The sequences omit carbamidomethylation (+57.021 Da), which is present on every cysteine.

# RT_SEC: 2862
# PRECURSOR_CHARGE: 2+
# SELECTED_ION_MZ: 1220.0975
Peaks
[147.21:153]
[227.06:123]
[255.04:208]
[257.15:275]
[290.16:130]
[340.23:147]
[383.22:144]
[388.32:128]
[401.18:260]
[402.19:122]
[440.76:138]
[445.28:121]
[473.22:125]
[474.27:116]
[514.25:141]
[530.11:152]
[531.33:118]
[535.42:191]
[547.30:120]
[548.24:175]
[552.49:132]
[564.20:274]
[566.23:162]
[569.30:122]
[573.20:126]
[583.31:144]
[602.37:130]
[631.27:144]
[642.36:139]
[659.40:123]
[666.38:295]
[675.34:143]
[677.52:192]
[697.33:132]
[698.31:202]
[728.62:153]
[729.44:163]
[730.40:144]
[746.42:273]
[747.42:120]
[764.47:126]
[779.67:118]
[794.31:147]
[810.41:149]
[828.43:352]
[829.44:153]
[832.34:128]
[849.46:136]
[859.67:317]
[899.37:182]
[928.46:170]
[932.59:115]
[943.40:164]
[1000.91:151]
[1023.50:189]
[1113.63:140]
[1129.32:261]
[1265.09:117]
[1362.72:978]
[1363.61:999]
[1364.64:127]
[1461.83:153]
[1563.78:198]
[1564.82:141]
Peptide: GSQQYISLTVPELTQQMWDSK (strong, 95%)
Chemical formula: C107H167N27O36S
Theoretical neutral mass: 2438.1788 Da
Error: +0.7 ppm
Intensity explained: 42%
Cleavages seen: 11 of 20
Measured neutral mass: 2438.180 Da
Residues whose order the peaks leave open: G1-Q4, L8-T9, P11-L13, T14-Q15, W18-S20
Fragment annotation:
y(1) 147.21
b(4)-H2O 383.22
b(4) 401.18
y(4) 535.42
b(5)-NH3 547.30
b(5) 564.20
b(6)-H2O 659.40
y(5) 666.38
b(6) 677.52
b(7)-H2O 746.42
b(7) 764.47
y(6) 794.31
a(8) 849.46
b(8)-H2O 859.67
y(8) 1023.50
y(11) 1362.72
y(11) iso1 1363.61
y(12) 1461.83

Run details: The sample material stems from Arabidopsis thaliana. The sample: treatment: mock; material: seedlings; time: 2 h treatment; extract: anti-GFP immunoprecipitate, MAKR5 gel band 60-100 kDa. Proteolytic enzyme: trypsin. Measured on Orbitrap Fusion. Fragment tolerance: 0.5 m/z.